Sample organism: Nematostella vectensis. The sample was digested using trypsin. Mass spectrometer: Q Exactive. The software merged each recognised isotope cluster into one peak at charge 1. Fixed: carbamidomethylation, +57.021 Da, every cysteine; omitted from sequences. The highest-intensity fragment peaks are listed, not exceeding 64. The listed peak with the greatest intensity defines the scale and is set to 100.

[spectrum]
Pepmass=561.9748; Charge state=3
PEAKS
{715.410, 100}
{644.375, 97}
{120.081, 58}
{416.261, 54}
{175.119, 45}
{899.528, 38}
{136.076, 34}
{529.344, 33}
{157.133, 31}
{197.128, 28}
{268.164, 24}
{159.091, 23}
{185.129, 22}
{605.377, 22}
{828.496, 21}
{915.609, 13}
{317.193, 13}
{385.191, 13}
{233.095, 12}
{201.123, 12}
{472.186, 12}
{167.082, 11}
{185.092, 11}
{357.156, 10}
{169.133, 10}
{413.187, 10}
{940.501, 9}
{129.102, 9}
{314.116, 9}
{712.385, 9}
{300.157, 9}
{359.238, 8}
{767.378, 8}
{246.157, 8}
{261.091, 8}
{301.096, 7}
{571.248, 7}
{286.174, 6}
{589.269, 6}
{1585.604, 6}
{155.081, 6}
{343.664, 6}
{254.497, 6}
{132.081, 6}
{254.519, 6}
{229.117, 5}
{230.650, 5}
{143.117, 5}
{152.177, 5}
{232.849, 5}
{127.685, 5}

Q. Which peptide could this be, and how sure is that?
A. EMAVSAPVAIADIVAAR
Conf.: confident, 99%

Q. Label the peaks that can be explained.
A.
  157.133 int. AI-CO
  169.133 int. PV-CO
  175.119 y1
  185.129 int. AI
  197.128 int. PV
  201.123 int. DI-CO
  229.117 int. DI
  233.095 a2
  246.157 y2
  261.091 b2
  268.164 int. APV
  300.157 int. IAD
  314.116 b3-H2O
  317.193 y3
  413.187 b4-H2O
  416.261 y4
  529.344 y5
  589.269 b6
  644.375 y6
  715.410 y7
  767.378 b8-H2O
  828.496 y8
  899.528 y9